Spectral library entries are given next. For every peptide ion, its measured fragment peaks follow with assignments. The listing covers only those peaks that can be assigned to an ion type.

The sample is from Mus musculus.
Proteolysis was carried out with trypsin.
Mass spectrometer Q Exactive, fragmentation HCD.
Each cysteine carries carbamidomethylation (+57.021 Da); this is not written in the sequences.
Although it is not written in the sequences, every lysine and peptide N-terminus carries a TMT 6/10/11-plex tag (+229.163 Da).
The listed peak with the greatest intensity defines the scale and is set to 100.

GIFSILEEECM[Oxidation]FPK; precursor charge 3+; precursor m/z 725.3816
102.0556 , 9 imm(E)
120.0813 , 10 imm(F)
133.0434 , 6 imm(C(cam))
215.1393 , 3 int. LE-CO
230.1706 , 35 intact tag
237.1682 , 8 y2(2+)
241.0823 , 16 int. EE-H2O
243.1345 , 7 int. LE
259.0928 , 8 int. EE
287.1919 , 5 b1
290.0812 , 2 int. EC
308.0736 , 5 int. CM[Oxidation]
372.2804 , 4 a2
376.2762 , 34 y1
400.2761 , 8 b2
455.3179 , 2 y2-H2O
473.3293 , 100 y2
547.3454 , 8 b3
606.3819 , 2 a4
616.3658 , 11 b4-H2O
620.3976 , 12 y3
634.3768 , 22 b4
703.4352 , 3 y4-CH4SO
719.4669 , 5 a5
729.4520 , 7 b5-H2O
747.4612 , 27 b5
767.4327 , 2 y4
860.5451 , 14 b6
863.4639 , 2 y5-CH4SO
989.5896 , 7 b7
1118.6309 , 2 b8
Certainty: very strong